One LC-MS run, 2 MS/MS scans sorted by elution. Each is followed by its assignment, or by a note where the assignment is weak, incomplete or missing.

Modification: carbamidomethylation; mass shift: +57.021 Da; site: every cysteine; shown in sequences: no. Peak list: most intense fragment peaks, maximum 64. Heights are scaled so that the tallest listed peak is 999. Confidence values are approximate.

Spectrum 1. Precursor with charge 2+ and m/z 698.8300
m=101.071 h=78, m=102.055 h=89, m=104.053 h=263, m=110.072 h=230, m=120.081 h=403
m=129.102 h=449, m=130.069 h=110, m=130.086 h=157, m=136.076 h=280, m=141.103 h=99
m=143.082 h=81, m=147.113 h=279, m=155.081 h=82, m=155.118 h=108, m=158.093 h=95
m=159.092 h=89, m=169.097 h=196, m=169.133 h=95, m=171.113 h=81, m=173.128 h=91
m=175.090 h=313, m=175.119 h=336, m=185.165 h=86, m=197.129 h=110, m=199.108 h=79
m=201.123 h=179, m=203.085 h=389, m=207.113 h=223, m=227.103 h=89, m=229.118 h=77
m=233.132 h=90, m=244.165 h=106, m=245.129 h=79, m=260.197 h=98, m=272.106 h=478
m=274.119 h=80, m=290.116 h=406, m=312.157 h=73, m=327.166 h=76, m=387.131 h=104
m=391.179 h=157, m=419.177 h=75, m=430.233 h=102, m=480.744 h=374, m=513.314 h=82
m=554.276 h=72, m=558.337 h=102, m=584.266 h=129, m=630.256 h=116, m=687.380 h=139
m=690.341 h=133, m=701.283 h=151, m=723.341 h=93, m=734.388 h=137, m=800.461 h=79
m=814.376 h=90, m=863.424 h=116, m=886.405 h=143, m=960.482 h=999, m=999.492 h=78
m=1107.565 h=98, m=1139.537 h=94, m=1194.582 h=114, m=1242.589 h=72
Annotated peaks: 102.055 -> Imm-E; 104.053 -> Imm-M; 120.081 -> Imm-F; 129.102 -> y1-H2O+; 130.086 -> y1-NH3+; 143.082 -> int. AA; 147.113 -> y1+; 175.090 -> a2+; 199.108 -> int. PE-CO; 203.085 -> b2+; 227.103 -> int. PE; 245.129 -> int. FP; 260.197 -> y2+; 272.106 -> b3-H2O+; 290.116 -> b3+; 387.131 -> int. PEC; 419.177 -> b4-H2O+; 480.744 -> y9++; 554.276 -> y10++; 630.256 -> int. PECTAA; 734.388 -> y7+; 863.424 -> y8+; 960.482 -> y9+; 1194.582 -> y11+
Interpretation: MASFPECTAAAIK, 99%
Formula: C60H97N15O19S2

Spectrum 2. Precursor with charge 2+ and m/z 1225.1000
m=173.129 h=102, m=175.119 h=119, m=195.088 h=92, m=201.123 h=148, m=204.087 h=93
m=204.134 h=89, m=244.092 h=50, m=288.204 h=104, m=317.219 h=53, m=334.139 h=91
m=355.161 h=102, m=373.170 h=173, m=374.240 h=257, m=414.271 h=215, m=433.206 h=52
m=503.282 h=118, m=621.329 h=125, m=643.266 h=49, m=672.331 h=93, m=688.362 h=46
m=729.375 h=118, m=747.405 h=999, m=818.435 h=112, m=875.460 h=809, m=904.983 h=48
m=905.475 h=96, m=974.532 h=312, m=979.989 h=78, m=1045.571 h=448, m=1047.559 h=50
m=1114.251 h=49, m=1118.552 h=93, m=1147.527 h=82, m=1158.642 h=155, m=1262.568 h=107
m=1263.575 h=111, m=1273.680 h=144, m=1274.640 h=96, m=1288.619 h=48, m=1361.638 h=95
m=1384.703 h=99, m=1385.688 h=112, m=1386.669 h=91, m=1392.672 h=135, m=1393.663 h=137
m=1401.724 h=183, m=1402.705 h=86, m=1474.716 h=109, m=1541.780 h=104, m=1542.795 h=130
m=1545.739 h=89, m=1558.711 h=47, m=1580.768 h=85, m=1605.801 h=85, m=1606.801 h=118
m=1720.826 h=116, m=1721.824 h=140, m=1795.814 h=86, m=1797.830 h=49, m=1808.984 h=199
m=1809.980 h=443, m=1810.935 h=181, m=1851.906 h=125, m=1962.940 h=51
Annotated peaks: 173.129 -> a2+; 201.123 -> b2+; 204.134 -> y2+; 244.092 -> int. QD; 317.219 -> y3+; 334.139 -> int. GFQ[Deamidated]; 355.161 -> b4-H2O+; 373.170 -> b4+; 374.240 -> y4+; 503.282 -> y5+; 747.405 -> y7+; 818.435 -> y8+; 875.460 -> y9+; 974.532 -> y10+; 1045.571 -> y11+; 1158.642 -> y12+; 1273.680 -> y13+; 1384.703 -> y14-H2O+; 1385.688 -> y14-NH3+; 1402.705 -> y14+; 1606.801 -> y16+; 1721.824 -> y17+
Interpretation: SIGDINQDGFQ[Deamidated]DIAVGAPFEGLGK, 60%; alternatively SIGDINQDGFQDIAVGAPFEGLGK isolated at M+1, 20%; alternatively SIGDIN[Deamidated]QDGFQDIAVGAPFEGLGK, 10%; alternatively SIGDINQ[Deamidated]DGFQDIAVGAPFEGLGK, 5%

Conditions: The sample was taken from Homo sapiens. Experimental condition: strain: OVISE; material: cultured cells; genotype: ARID1A mutant with tet-inducible wild-type ARID1A; treatment: vehicle (DMSO); time: 96 h; medium: RPMI 1640 with 10% fetal calf serum. These are HCD spectra.